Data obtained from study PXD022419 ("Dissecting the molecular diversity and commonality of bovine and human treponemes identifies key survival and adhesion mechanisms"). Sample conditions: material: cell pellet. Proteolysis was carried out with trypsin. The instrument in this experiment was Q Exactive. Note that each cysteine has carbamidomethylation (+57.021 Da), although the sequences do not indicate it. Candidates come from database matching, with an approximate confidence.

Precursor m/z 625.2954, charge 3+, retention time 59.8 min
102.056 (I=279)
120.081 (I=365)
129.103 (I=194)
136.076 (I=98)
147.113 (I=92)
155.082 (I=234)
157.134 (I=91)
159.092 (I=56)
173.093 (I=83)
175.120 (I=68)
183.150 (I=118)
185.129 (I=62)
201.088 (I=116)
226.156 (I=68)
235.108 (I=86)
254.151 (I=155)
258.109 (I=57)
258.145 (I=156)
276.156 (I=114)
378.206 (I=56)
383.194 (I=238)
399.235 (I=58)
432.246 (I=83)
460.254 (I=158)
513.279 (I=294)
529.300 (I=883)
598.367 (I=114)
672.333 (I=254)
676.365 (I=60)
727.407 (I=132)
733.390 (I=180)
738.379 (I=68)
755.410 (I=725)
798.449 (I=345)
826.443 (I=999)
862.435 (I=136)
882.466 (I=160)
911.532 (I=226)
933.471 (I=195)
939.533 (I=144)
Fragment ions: imm E = 102.056, y1 = 175.120, y4 = 460.254, y6 = 672.333, y8 = 882.466
Potential peptides:
1. ICICDCGLPIPDGVER [90%]
Backbone bonds with an ion: 4 of 15 | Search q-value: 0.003 | Protein: D-ribose pyranase (rbsD, A0AAE6IWC7) | Position in protein: 24-39 | Stretches of unproven order: I1-L8, P9-I10, P11-D12, G13-E15
Likely interfering peptide: RLENLEAIAEGFPGVEK (3+, m/z 624.67): y1 = 147.113, y2 = 276.156, b3 = 399.235, y4 = 432.246, b4 = 513.279, y5 = 529.300, y6 = 676.365, y7 = 733.390, b6 = 755.410, b7 = 826.443, y8 = 862.435, y9 = 933.471